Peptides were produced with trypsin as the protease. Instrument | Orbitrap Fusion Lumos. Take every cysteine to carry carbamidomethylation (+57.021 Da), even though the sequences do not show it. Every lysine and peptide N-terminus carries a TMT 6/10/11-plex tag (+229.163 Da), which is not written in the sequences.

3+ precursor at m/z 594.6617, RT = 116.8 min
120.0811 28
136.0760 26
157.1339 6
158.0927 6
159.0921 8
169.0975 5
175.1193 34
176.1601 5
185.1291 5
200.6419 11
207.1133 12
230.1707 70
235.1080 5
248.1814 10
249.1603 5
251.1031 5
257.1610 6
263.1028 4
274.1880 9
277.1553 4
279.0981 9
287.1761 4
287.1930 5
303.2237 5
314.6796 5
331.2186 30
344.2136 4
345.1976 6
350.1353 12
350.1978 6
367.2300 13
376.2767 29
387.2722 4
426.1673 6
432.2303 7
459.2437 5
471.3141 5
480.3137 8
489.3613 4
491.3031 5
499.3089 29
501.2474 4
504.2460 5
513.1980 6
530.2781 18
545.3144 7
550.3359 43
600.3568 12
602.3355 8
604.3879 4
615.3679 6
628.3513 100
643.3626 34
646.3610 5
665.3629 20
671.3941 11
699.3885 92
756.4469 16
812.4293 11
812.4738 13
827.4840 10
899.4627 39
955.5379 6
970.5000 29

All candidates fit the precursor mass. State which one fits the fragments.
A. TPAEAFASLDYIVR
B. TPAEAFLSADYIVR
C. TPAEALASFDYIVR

Option C.

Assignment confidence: firm, 99%
Peak annotations:
imm(F)	120.0811
imm(Y)	136.0760
AL-CO internal	157.1339
y1-NH3+	158.0927
PA internal	169.0975
y1+	175.1193
AL internal	185.1291
SF-CO internal	207.1133
cleaved tag	230.1707
SF internal	235.1080
YI-CO internal	249.1603
DY-CO internal	251.1031
y2-NH3+	257.1610
FD internal	263.1028
y2+	274.1880
YI internal	277.1553
DY internal	279.0981
a1+	303.2237
b1+	331.2186
SFD internal	350.1353
y3+	387.2722
FDY internal	426.1673
a3+	471.3141
b3+	499.3089
SFDY internal	513.1980
y4+	550.3359
a4+	600.3568
b4+	628.3513
y5+	665.3629
a5+	671.3941
b5+	699.3885
y6+	812.4293
b6+	812.4738
y7+	899.4627
y8+	970.5000